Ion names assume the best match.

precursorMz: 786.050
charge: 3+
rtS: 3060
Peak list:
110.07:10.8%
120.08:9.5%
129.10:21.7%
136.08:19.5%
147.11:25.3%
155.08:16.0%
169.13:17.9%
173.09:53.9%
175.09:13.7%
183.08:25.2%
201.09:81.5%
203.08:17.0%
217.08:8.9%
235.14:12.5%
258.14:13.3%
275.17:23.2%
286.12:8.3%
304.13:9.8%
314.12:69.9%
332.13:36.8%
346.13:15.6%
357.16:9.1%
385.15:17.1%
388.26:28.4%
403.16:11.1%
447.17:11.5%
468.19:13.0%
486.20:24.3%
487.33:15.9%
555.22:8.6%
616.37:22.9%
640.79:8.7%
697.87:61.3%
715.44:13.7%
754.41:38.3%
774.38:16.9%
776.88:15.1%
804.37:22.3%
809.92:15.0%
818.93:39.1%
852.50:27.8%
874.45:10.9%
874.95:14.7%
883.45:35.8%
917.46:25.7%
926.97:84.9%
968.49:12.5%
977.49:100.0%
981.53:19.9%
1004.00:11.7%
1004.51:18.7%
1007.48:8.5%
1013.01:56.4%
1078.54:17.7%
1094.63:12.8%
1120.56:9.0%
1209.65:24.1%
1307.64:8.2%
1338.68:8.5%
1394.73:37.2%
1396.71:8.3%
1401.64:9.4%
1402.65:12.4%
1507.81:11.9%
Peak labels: y1 at 147.11, y2 at 275.17, y3 at 388.26, y4 at 487.33, y5 at 616.37, y6 at 715.44, y7 at 852.50, y8 at 981.53, y9 at 1094.63, y10 at 1209.65, y12 at 1394.73, y12²⁺ at 697.87, y13 at 1507.81, y13²⁺ at 754.41, y14²⁺ at 818.93, y15²⁺ at 883.45, y16²⁺ at 926.97, y17²⁺ at 977.49, y18²⁺ at 1013.01, y19²⁺ at 1078.54, b2 at 201.09, b3 at 332.13, b4 at 403.16, y1-H2O at 129.10, y2-NH3 at 258.14, y14-H2O²⁺ at 809.92, y15-H2O²⁺ at 874.45, y15-NH3²⁺ at 874.95, y17-H2O²⁺ at 968.49, y18-H2O²⁺ at 1004.00, y18-NH3²⁺ at 1004.51, b2-H2O at 183.08, b3-H2O at 314.12, b4-H2O at 385.15, b5-H2O at 486.20, a2 at 173.09, a3 at 304.13, int AM-CO at 175.09, int AM at 203.08, int SE at 217.08, int SEE at 346.13, int TSEE at 447.17, Imm-H at 110.07
Best hit: EAMATSEELGQDLEHVEVLQK
How sure: 0.99
Could also be: none in contention
Monoisotopic mass: 2355.1264 Da | Share of listed intensity explained: 82% | Bonds covered: 18 of 20 | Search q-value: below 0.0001 | Measured neutral mass: 2355.128 Da | Residues the ladder does not order: E1-A2, G10-Q11

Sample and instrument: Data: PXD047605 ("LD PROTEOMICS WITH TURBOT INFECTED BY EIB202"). Sample from Scophthalmus maximus. Recorded for this sample: material: liver lipid droplets; time: 48 hours post-injection; treatment: PBS injection (control). Proteins were proteolysed with trypsin. Mass spectrometer: Q Exactive HF. Fragmentation method: HCD.